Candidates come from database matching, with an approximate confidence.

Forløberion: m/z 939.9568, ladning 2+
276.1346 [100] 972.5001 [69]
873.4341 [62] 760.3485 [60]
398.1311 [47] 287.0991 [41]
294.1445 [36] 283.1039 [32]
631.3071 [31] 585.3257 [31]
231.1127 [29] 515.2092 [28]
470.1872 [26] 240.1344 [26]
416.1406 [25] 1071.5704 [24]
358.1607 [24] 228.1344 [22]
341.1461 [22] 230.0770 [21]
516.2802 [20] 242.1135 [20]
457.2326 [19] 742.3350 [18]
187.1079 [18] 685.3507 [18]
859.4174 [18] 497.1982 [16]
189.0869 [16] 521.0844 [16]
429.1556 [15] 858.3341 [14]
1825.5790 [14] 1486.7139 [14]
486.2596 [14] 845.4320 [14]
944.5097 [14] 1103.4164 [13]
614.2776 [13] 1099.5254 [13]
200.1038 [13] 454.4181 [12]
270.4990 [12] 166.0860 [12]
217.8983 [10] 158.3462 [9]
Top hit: STAQKDEIVVEGNDVQF 99%
Modifications: none | Chemical formula: C80H127N21O31 | Theoretical neutral mass: 1877.9007 Da | Share of listed intensity explained: 57% | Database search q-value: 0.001 | Protein's organism: Caenorhabditis elegans | Peptide ends: one end was not made by the enzyme
Marked peaks: 166.0860 [y(1)]; 189.0869 [b(2)]; 242.1135 [b(3)-H2O]; 276.1346 [y(2)-H2O]; 287.0991 [internal-GND]; 294.1445 [y(2)]; 358.1607 [internal-DEI]; 416.1406 [internal-EGND]; 457.2326 [internal-DEIV]; 486.2596 [internal-KDEI]; 516.2802 [b(5)]; 614.2776 [b(6)-NH3]; 631.3071 [b(6)]; 742.3350 [b(7)-H2O]; 760.3485 [b(7)]; 845.4320 [a(8)]; 873.4341 [b(8)]; 944.5097 [a(9)]; 972.5001 [b(9)]; 1071.5704 [b(10)]; 1486.7139 [b(14)]

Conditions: Species of origin: Caenorhabditis elegans. The proteins had been digested by chymotrypsin.